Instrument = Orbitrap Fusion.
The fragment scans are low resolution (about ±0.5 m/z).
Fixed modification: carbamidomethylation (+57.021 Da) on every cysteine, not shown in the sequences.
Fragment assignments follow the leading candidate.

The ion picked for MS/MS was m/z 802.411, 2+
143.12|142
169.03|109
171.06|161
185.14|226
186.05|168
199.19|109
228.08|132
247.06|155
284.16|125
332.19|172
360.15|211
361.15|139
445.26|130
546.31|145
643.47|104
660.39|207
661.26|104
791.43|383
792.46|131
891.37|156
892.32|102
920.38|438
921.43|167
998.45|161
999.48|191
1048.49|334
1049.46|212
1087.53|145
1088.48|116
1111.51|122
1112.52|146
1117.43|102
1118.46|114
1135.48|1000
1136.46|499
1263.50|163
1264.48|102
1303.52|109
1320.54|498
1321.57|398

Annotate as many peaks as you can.
1135.48  y9+
1136.46  y9+ isotope
1320.54  y11+
920.38  y7+
1321.57  y11+ isotope
791.43  y6+
1048.49  y8+
185.14  y1+
1049.46  y8+ isotope
660.39  y5+
332.19  y2+
921.43  y7+ isotope
1263.50  y10+
171.06  b2+
546.31  y4+
143.12  a2+
792.46  y6+ isotope
445.26  y3+
284.16  b3+
1118.46  y9-NH3+
1303.52  y11-NH3+
661.26  y5+ isotope
1264.48  y10+ isotope
1117.43  y9-H2O+

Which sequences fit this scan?
LGIGQSQEMNTLFR(+10) (confident)

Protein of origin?
La-related protein 1B (LARP1B, Q659C4), residues 726 to 739; it is shared, with other genes numbering 1.

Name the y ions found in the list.
y1, y2, y3, y4, y5, y6, y7, y8, y9, y10 and y11.